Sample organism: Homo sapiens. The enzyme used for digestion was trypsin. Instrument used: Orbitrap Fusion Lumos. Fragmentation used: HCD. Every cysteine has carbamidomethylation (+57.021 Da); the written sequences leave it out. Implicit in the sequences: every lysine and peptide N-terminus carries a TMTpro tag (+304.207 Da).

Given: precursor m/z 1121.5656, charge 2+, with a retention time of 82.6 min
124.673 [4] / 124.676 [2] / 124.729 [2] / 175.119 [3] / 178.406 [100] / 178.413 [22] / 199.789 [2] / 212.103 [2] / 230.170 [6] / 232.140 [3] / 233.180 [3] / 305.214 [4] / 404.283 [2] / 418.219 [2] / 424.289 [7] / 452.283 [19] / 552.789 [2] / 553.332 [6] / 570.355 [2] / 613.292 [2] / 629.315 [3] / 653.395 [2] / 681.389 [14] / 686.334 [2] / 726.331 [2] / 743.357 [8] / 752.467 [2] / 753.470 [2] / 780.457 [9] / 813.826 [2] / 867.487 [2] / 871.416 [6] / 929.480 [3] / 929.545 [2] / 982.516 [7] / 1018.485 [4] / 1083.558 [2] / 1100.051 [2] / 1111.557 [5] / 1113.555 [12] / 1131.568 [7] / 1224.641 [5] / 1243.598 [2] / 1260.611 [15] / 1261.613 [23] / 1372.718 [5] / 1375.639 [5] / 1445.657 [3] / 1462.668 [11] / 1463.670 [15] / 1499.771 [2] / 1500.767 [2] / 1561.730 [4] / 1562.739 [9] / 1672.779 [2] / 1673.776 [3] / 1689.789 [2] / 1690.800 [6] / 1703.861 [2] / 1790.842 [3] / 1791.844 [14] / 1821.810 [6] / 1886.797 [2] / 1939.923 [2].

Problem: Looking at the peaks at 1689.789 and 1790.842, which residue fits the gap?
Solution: The observed gap, 101.053, agrees with the residue mass of threonine (T), 101.048.

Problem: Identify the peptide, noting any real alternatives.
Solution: FTQVSDELFQGGPNWGR, 99%

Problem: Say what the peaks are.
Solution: 175.119 y1; 212.103 GGP internal; 232.140 y2; 305.214 cleaved tag; 418.219 y3; 424.289 a1; 452.283 b1; 553.332 b2; 629.315 y5; 653.395 a3; 681.389 b3; 686.334 y6; 726.331 y7-NH3; 743.357 y7; 752.467 a4; 780.457 b4; 867.487 b5; 871.416 y8; 982.516 b6; 1018.485 y9; 1083.558 a7; 1111.557 b7; 1131.568 y10; 1224.641 b8; 1260.611 y11; 1375.639 y12; 1462.668 y13; 1463.670 y13 M+1; 1499.771 b10; 1500.767 b10 M+1; 1561.730 y14; 1672.779 y15-NH3; 1689.789 y15; 1790.842 y16

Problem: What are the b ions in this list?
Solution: b1, b2, b3, b4, b5, b6, b7, b8 and b10.

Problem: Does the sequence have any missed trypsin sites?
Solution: It has none.

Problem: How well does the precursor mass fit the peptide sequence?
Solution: The m/z calculates to 1121.5642, so the error is +1.2 ppm.

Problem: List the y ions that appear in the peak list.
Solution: y1, y2, y3, y5, y6, y7, y8, y9, y10, y11, y12, y13, y14, y15 and y16.